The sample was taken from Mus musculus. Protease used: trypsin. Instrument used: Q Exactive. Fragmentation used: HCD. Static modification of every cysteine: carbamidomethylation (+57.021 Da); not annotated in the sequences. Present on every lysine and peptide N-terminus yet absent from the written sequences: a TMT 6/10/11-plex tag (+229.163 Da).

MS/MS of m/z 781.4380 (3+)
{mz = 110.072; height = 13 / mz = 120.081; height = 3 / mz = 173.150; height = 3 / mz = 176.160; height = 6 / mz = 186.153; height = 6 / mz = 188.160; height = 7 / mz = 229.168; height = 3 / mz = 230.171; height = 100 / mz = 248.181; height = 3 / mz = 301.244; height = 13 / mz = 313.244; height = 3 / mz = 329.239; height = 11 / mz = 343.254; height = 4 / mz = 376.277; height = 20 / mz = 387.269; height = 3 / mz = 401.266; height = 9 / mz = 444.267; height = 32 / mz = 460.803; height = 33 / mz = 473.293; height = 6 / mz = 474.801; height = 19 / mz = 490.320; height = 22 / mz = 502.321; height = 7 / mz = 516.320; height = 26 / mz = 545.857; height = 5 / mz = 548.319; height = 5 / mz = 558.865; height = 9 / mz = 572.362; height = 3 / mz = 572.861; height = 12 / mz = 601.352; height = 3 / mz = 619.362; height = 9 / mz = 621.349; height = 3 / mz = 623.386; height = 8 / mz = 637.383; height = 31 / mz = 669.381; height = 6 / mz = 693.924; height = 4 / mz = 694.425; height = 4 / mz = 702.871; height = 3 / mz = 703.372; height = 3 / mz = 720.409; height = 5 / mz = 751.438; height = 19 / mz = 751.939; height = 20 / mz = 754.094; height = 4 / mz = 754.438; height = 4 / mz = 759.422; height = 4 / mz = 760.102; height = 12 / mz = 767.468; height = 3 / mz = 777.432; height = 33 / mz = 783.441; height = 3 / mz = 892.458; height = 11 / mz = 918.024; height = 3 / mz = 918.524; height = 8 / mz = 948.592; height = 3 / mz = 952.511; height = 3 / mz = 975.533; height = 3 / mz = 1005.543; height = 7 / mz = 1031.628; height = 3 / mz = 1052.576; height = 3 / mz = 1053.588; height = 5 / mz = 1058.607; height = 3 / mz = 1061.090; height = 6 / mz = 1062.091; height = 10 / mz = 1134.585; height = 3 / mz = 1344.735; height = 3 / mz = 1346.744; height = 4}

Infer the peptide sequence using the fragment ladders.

Since the precursor at m/z 781.4380 has charge 3+, its neutral mass is 2341.292 Da.

y ladder as read from the C-terminus, with water plus a proton (19.018) as the base:
y1 376.277: +357.259 = K(+229.16)
y2 490.320: +114.043 = N
y3 619.362: +129.042 = E
y4 720.409: +101.047 = T
y5 777.432: +57.023 = G
y6 892.458: +115.026 = D
y7 1005.543: +113.085 = L/I
y8 1134.585: +129.042 = E
Interval from the last y ion to the full peptide (MH+): 1207.71 = a gap, not read here

b ions: N-terminus first, starting mass one proton (1.007):
b1 329.239: +328.232 = V with the terminal +229.16
b2 444.267: +115.028 = D
b4 948.592: +504.325 = possibly F + K(+229.16) (order not shown)

From b 948.592, y 1134.585 and the neutral mass: 260.13 = possibly L/I + M(+15.99), or P + Y (order not shown)

Reading, N- to C-terminus: VD<504.325><260.13>ELDGTENK (unresolved stretches are given as masses). L stands for leucine or isoleucine, which have the same mass.

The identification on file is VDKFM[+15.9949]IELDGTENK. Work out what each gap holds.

Gap 504.325 -> K[+229.1629]F (504.326)
Gap 260.13 -> M[+15.9949]I (260.119)
Whole peptide: calculated 2341.281 Da, measured 2341.292.

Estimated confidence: 99%
Labelled peaks:
| m/z | ion |
|---|---|
| 376.277 | y1 +K |
| 490.320 | y2 +N |
| 619.362 | y3 +E |
| 720.409 | y4 +T |
| 777.432 | y5 +G |
| 892.458 | y6 +D |
| 1005.543 | y7 +L |
| 1134.585 | y8 +E |
| 329.239 | b1 +V |
| 444.267 | b2 +D |
| 401.266 | b3^2 +K |
| 948.592 | b4 +F |
| 474.801 | b4^2 |
| 548.319 | b5^2 +M[+15.9949] |
| 669.381 | b7^2 +IE |
| 783.441 | b9^2 +LD |
| 473.293 | y2-17 |
| 601.352 | y3-18 |
| 759.422 | y5-18 |
| 1031.628 | b5-64 |
| 301.244 | a1 |
| 760.102 | prec-64^3 |
| 120.081 | immonium F |
| 230.171 | cleaved tag |